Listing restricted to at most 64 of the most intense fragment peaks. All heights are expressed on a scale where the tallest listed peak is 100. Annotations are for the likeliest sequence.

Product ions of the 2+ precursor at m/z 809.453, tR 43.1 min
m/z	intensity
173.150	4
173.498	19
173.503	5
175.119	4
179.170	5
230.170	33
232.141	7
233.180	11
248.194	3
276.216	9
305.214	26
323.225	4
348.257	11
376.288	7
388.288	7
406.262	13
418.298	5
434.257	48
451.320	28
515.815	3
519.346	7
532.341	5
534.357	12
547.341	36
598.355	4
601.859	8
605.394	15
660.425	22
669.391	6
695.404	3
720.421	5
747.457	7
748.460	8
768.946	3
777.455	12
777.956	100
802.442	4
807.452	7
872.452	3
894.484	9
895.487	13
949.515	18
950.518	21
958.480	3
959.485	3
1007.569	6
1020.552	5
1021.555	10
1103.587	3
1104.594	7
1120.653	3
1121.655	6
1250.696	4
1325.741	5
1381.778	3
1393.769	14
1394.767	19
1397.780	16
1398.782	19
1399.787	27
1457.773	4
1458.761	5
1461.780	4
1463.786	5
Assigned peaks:
451.320 → y1 +K(+304.21)
598.355 → y2 +M(+15.99)
669.391 → y3 +A
958.480 → y6 +SSD
434.257 → b1 +(+304.21)-E
547.341 → b2 +L
660.425 → b3 +L
747.457 → b4 +S
949.515 → b6 +SD
1020.552 → b7 +A
534.357 → y2-CH4SO
605.394 → y3-CH4SO
720.421 → y4-CH4SO
807.452 → y5-CH4SO
894.484 → y6-CH4SO
1007.569 → y7-CH4SO
1120.653 → y8-CH4SO
1103.587 → b8-CH4SO
406.262 → a1
519.346 → a2
777.455 → precursor-CH4SO(2+)
305.214 → intact tag
950.518 → b6+i
959.485 → y6+i
Best candidate: (+304.21)-ELLSSDAM(+15.99)K(+304.21), 99%
Molecular formula: C57[13C]14H122N12[15N]4O23S; Calculated monoisotopic mass: 1616.8941 Da; Intensity explained: 43%; Cleavages seen: 7 of 8; Taxon: Rattus norvegicus; Order not fixed by the main ion series: S5-D6

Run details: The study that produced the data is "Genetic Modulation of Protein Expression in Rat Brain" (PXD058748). Organism: Rattus norvegicus. Experimental condition: material: whole brain. Proteins were subjected to digestion with trypsin. MS instrument: Orbitrap Fusion | fragmentation: HCD.